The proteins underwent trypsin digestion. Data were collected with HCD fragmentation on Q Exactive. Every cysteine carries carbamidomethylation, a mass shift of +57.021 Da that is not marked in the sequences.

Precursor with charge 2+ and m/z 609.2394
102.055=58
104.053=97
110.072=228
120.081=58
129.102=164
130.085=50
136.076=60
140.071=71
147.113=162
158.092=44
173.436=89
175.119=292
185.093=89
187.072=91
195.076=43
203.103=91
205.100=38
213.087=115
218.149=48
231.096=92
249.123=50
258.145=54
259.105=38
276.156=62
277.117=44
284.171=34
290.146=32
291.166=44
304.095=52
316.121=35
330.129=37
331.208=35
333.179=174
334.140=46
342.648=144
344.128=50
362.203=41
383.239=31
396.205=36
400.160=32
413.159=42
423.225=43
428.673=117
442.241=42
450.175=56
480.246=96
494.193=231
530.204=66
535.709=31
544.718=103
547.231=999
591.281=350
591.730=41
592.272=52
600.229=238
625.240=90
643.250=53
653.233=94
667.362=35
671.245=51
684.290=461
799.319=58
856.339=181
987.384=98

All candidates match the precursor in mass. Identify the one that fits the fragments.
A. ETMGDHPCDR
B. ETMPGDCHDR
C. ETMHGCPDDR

A, which is ETMGDHPCDR.

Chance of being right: 0.99
Marked peaks:
547.231	y4
684.290	y5
175.119	y1
600.229	precursor-H2O^2
494.193	y8^2
110.072	imm. H
856.339	y7
342.648	y5^2
428.673	y7^2
213.087	b2-H2O
544.718	y9^2
987.384	y8
104.053	imm. M
653.233	b6-H2O
231.096	b2
203.103	a2
530.204	y4-NH3
799.319	y6
102.055	a1
450.175	y3
643.250	a6
304.095	MGD internal
671.245	b6
344.128	b3-H2O
334.140	a3
158.092	y1-NH3
290.146	y2
400.160	y6^2
535.709	y9-H2O^2